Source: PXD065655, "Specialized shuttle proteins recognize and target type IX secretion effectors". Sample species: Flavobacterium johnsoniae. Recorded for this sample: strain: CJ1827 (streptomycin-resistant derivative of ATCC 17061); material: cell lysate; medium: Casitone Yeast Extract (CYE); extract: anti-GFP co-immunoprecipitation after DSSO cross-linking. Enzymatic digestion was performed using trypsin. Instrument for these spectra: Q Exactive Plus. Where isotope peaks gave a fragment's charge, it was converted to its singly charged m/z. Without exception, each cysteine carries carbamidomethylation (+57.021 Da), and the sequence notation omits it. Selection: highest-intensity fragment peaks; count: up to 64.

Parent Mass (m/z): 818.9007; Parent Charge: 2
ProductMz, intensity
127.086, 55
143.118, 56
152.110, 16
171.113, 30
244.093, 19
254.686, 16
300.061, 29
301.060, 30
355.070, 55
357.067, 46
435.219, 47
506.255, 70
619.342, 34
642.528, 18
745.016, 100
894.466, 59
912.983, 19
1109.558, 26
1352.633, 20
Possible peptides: {"AVNENTNFQIASNSK": "99%"}
Mods: none | Chemical formula: C68H109N21O26 | Calculated monoisotopic mass: 1635.7853 Da | Error: +1.0 ppm | Backbone bonds with an ion: 7 of 14 | Species: Flavobacterium johnsoniae
Annotation: {"435.219": "y4", "506.255": "y5", "619.342": "y6", "894.466": "y8", "1109.558": "y10", "1352.633": "y12", "171.113": "b2", "143.118": "a2", "244.093": "internal-NE"}